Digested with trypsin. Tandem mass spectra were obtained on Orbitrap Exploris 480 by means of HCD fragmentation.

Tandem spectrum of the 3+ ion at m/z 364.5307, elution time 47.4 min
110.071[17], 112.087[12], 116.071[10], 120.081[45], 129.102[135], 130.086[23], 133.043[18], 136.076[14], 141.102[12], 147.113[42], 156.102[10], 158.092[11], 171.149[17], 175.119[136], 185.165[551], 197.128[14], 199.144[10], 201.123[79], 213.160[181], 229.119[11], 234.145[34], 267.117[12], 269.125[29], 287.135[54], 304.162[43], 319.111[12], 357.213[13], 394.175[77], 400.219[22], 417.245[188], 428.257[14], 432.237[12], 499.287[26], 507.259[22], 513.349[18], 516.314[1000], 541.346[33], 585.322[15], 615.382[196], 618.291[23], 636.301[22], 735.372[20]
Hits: {"DIKVEIC(cam)SK": 0.90}
Chemical formula: C46H82N12O16S; Monoisotopic mass: 1090.5692 Da; Share of listed intensity explained: 17%; Bond coverage: 7 of 8; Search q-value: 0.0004; Source protein: Large ribosomal subunit protein bL31 (rpmE, A0A857DN23); Taxon: Dehalobacter restrictus; Order taken from the database: D1-I2
Annotation:
129.102  y1-H2O
130.086  y1-NH3
133.043  immonium C(cam)
147.113  y1
201.123  a2
229.119  b2
234.145  y2
357.213  b3
394.175  y3
432.237  y7(2+)
507.259  y4
585.322  b5
618.291  y5-H2O
636.301  y5
735.372  y6